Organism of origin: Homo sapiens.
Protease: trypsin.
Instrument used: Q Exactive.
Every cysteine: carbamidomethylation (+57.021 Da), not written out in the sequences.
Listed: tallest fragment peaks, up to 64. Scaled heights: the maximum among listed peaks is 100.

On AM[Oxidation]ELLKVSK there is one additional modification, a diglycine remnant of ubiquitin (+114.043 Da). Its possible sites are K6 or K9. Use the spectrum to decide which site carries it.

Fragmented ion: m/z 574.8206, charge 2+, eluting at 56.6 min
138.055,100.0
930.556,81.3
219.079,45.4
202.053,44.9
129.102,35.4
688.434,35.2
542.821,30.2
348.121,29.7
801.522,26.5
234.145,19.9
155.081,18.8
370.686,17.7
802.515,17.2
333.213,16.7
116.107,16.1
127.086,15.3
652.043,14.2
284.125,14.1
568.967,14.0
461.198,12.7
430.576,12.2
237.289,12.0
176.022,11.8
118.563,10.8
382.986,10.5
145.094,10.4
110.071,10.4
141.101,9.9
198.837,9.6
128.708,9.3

The residue carrying it is K6: AM[Oxidation]ELLK[GG]VSK. Supporting ion data: y2 at 234.145 and y3 at 333.213. Fit: K6, not K9.

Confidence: firm, 99%
What each peak is: y1-H2O at 129.102; b2-CH4SO at 155.081; b2 at 219.079; y2 at 234.145; b3-CH4SO at 284.125; y3 at 333.213; b3 at 348.121; parent-CH4SO^2+ at 542.821; y5 at 688.434; y6 at 801.522; y7 at 930.556